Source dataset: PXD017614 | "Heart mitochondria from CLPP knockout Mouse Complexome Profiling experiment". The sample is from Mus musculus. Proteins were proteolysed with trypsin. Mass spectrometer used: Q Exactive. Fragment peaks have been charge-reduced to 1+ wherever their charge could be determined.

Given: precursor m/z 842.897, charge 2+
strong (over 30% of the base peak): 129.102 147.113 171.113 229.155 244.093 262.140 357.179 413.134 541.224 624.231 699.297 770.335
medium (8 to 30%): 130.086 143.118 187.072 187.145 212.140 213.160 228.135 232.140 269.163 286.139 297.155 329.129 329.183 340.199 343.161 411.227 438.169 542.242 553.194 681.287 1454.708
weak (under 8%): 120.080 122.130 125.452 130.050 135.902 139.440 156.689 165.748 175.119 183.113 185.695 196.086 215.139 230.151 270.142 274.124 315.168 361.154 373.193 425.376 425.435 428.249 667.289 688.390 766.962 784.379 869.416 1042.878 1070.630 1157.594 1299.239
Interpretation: LGGEVSC[Carbamidomethyl]LVAGTKC[Trioxidation]DK
Assignment confidence: high
Elemental formula: C67H117N19O27S2; Calculated mass: 1683.7808 Da; Bonds covered: 10 of 15; From protein: Electron transfer flavoprotein subunit alpha, mitochondrial (Etfa, Q99LC5); Residues: 47-62; Organism: Mus musculus; Measured neutral mass: 1683.779 Da; Stretches of unproven order: L1-G2, V5-L8, G11-T12
Peak labels: 147.11: y1+; 262.14: y2+; 413.13: y3+; 541.22: y4+; 699.30: y6+; 770.34: y7+; 869.42: y8+; 171.11: b2+; 228.14: b3+; 357.18: b4+; 129.10: y1-H2O+; 130.09: y1-NH3+; 681.29: y6-H2O+; 143.12: a2+; 329.18: a4+; 187.07: int GE; 212.14: int TK-H2O; 213.16: int LV; 230.15: int TK; 244.09: int GGE; 274.12: int C[Carbamidomethyl]L; 286.14: int GEV; 343.16: int GGEV; 361.15: int SC[Carbamidomethyl]L; 373.19: int C[Carbamidomethyl]LV; 438.17: int GTKC[Trioxidation]